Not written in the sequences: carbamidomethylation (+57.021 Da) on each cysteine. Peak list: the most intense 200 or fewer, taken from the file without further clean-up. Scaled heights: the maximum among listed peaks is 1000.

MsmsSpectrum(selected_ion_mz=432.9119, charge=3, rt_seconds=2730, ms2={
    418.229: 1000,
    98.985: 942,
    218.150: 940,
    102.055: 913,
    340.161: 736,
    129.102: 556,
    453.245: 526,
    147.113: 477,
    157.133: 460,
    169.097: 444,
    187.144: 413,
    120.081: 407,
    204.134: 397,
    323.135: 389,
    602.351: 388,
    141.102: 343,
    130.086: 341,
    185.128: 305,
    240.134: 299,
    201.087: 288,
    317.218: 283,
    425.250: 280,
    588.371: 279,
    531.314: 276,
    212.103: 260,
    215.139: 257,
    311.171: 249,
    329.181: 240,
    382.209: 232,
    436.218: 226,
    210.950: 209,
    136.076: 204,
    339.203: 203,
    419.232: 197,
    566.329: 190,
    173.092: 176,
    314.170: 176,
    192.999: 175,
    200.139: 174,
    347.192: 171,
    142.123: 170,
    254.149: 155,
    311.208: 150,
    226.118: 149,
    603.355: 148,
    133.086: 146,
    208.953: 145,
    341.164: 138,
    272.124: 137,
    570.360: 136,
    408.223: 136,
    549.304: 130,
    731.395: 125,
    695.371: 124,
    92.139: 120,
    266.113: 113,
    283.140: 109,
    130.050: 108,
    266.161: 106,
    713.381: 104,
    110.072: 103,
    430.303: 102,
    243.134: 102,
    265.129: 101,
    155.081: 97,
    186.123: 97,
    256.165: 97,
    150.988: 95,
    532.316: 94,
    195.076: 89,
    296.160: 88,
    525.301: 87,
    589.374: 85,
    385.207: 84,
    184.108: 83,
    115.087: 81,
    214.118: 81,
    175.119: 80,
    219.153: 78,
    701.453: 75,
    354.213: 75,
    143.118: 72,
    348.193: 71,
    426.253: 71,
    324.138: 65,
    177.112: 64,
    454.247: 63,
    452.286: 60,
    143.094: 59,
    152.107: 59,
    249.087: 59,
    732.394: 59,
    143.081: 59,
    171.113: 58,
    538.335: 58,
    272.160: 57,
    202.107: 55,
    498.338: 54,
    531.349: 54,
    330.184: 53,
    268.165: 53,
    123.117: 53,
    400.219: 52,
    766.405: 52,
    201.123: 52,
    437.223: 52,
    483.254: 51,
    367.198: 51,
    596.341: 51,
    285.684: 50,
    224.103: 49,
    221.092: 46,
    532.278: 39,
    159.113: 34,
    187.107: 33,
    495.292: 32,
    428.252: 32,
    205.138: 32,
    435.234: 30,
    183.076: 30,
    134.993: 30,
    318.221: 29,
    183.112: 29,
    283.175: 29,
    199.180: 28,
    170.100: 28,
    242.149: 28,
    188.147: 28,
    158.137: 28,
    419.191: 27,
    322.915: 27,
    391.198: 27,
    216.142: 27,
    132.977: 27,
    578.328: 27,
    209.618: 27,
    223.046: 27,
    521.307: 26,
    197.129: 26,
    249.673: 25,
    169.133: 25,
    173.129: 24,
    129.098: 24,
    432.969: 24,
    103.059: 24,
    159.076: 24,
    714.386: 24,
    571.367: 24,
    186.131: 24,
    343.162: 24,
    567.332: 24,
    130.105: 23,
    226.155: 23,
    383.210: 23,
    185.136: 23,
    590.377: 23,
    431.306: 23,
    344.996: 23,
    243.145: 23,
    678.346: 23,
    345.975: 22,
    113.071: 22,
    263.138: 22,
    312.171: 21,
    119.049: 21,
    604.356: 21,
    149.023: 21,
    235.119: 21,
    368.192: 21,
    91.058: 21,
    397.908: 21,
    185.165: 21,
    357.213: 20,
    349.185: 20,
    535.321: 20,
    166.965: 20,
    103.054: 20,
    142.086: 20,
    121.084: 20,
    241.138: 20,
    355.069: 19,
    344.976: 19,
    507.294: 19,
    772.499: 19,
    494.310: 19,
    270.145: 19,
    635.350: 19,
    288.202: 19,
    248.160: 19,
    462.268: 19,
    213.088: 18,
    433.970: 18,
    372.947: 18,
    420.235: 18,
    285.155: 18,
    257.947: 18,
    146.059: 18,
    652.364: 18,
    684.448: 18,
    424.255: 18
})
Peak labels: 102.055 immonium E, 103.059 immonium E isotope, 129.102 y1-H2O+, 130.086 y1-NH3+, 130.105 y1-H2O+ isotope, 147.113 y1+, 184.108 a2+, 195.076 b2-NH3+, 200.139 y2-H2O+, 201.123 y2-NH3+, 209.618 y4++, 212.103 b2+, 218.150 y2+, 219.153 y2+ isotope, 226.118 PAG internal, 242.149 AGI internal, 256.165 AIA internal, 265.129 b3-H2O+, 266.113 b3-NH3+, 266.161 y5++, 272.124 AEA internal, 283.140 b3+, 296.160 LEA-H2O internal, 314.170 LEA internal, 323.135 b4-NH3+, 324.138 b4-NH3+ isotope, 329.181 y3-H2O+, 330.184 y3-H2O+ isotope, 339.203 PAGI internal, 340.161 b4+, 341.164 b4+ isotope, 347.192 y3+, 348.193 y3+ isotope, 385.207 EAIA internal, 400.219 y4-H2O+, 418.229 y4+, 419.232 y4+ isotope, 420.235 y4+ 2nd isotope, 425.250 a5+, 426.253 a5+ isotope, 435.234 b5-H2O+, 436.218 b5-NH3+, 437.223 b5-NH3+ isotope, 452.286 PAGIL internal, 453.245 b5+, 454.247 b5+ isotope, 531.314 y5+, 532.316 y5+ isotope, 538.335 a6+, 549.304 b6-NH3+, 566.329 b6+, 567.332 b6+ isotope, 602.351 y6+, 603.355 y6+ isotope, 604.356 y6+ 2nd isotope, 678.346 b7-NH3+, 695.371 b7+, 713.381 y7-H2O+, 714.386 y7-H2O+ isotope, 731.395 y7+, 732.394 y7+ isotope, 766.405 b8+
Sequence: NPAGILEAIAEAK
Estimated probability: 99%
Modified residues: none
Chemical formula: C57H97N15O19
Monoisotopic mass: 1295.7085 Da
Error: +4.1 ppm
Bonds covered: 11 of 12
Observed mass: 1295.714 Da
Stretches of unproven order: N1-P2

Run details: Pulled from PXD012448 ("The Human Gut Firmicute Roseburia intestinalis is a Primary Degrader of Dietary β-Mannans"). Sampled organism(s): Roseburia intestinalis L1-82. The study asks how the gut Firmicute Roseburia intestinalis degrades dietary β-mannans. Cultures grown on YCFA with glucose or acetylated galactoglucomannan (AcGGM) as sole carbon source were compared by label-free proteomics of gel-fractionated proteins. Protein digestion was performed with trypsin. Acquired on Q Exactive with HCD.